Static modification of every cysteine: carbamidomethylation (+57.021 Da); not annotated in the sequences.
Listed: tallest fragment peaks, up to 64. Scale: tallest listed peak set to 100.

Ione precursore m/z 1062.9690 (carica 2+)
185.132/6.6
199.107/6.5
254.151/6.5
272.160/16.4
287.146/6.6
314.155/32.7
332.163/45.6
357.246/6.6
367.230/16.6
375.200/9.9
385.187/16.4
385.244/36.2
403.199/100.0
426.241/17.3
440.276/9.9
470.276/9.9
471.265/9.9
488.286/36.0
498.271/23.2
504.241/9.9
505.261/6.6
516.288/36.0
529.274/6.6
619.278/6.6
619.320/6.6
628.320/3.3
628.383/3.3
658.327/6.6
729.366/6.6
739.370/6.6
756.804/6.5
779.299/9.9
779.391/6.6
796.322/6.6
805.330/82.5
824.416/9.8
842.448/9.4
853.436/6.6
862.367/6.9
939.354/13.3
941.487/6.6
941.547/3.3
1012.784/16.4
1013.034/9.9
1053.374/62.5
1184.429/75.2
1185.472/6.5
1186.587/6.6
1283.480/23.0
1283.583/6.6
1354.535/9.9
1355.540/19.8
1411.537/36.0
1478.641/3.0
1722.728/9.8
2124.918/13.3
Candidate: MSLALPTGAVMNCCDNSGAR
Reliability: very strong, 99%
Mods: only the fixed ones
Molecular formula: C83H141N27O30S4
Precursor mass error: +0.7 ppm
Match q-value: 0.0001
Order taken from the database: M1-L3, D15-R20
Peak annotations:
* 619.28 = y6
* 779.30 = y7
* 939.35 = y8
* 1053.37 = y9
* 1184.43 = y10
* 1283.48 = y11
* 1354.54 = y12
* 1411.54 = y13
* 756.80 = y14++
* 805.33 = y15++
* 1722.73 = y16
* 332.16 = b3
* 403.20 = b4
* 516.29 = b5
* 842.45 = b9
* 1186.59 = b12
* 796.32 = y15-H2O++
* 314.16 = b3-H2O
* 385.19 = b4-H2O
* 498.27 = b5-H2O
* 488.29 = a5
* 2124.92 = prec
* 199.11 = int(PT)
* 254.15 = int(SLA-H2O)
* 272.16 = int(SLA)
* 385.24 = int(SLAL)

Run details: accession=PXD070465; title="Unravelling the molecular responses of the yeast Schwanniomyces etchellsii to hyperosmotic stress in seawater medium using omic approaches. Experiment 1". Recorded for this sample: organism: Schwanniomyces etchellsii; strain: CECT 11406; material: yeast cells. The protease here was trypsin. Data acquired on TripleTOF 6600+.